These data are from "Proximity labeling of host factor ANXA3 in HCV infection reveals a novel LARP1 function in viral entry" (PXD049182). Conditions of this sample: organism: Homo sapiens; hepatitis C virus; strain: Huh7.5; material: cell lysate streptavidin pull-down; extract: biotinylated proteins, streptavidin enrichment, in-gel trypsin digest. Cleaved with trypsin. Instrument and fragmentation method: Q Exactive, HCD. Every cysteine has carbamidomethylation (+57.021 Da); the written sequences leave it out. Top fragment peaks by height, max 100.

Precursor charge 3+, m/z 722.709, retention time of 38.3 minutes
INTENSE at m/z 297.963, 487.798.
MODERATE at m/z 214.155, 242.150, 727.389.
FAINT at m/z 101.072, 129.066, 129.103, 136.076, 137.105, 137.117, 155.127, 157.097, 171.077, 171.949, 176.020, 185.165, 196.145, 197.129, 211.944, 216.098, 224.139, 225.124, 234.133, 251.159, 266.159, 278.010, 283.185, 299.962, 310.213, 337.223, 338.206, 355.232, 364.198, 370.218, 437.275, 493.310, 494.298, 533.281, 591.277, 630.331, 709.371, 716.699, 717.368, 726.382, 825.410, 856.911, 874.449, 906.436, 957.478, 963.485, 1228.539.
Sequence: QLIVGVNK[Label:13C(6)15N(2)]M[Oxidation]DSTEPPYSQK[Label:13C(6)15N(2)]
Reliability: 99%
Other candidates: n/a
Mods: a heavy SILAC label on K8, oxidation on M9 and a heavy SILAC label on K19 | Chemical formula: C81[13C]12H152N20[15N]4O32S | Calculated monoisotopic mass: 2165.1009 Da | Explained intensity: 38% | Backbone bonds with an ion: 10 of 18 | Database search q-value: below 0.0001 | Neutral mass: 2165.105 Da
Labelled peaks:
101.072 a1+
136.076 imm(Y)
137.117 y1-H2O+
155.127 y1+
214.155 a2+
224.139 b2-H2O+
225.124 b2-NH3+
242.150 b2+
266.159 y2-NH3+
283.185 y2+
337.223 b3-H2O+
338.206 b3-NH3+
355.232 b3+
364.198 y6++
370.218 y3+
437.275 b4-NH3+
493.310 b5-H2O+
494.298 b5-NH3+
533.281 y4+
630.331 y5+
709.371 y6-H2O+
716.699 parent-H2O+++
727.389 y6+
856.911 y15++
874.449 y16-CH4SO++
906.436 y16++
957.478 y8+